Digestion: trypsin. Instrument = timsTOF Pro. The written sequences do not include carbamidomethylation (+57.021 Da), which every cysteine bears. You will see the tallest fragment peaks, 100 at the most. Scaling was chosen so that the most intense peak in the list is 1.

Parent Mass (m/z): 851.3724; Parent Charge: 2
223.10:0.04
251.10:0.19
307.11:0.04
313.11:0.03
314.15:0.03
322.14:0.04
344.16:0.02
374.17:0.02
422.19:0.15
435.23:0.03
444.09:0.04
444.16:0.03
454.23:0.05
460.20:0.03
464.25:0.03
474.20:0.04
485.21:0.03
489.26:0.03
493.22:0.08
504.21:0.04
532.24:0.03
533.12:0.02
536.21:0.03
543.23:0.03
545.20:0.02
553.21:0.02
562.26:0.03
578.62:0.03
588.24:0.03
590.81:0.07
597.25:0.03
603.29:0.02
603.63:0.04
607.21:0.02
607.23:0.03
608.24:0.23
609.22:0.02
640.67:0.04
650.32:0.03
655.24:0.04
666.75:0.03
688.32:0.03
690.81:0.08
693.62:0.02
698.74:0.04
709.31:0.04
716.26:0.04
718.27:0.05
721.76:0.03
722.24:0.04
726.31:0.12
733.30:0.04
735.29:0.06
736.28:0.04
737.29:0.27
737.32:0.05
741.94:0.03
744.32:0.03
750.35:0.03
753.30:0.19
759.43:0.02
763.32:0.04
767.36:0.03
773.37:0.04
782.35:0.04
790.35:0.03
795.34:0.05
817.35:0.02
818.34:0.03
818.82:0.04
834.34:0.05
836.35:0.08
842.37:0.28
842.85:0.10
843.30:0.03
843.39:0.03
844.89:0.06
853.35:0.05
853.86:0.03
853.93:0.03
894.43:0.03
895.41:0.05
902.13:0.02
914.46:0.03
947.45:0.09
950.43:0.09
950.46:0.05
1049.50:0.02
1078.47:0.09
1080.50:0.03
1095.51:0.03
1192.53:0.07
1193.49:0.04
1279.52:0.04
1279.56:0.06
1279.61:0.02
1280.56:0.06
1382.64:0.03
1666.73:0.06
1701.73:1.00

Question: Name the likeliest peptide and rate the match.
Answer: SYATSNEVLEDACSR
Confidence: 0.95
Alternative assignments: SYATSNELVEDACSR, probability 0.05

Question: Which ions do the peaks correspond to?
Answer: 251.10 is b2; 322.14 is b3; 493.22 is y4; 607.23 is b6-NH3; 608.24 is y5; 690.81 is y12 2+; 735.29 is b7-H2O; 736.28 is b7-NH3; 737.29 is y6; 753.30 is b7; 842.37 is precursor-H2O 2+; 842.85 is precursor-NH3 2+; 947.45 is b9-H2O; 1078.47 is y9; 1192.53 is y10; 1279.56 is y11; 1280.56 is b12; 1701.73 is precursor

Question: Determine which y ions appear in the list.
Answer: y4, y5, y6, y9, y10, y11 and y12.

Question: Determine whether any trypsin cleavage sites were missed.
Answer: No site was missed.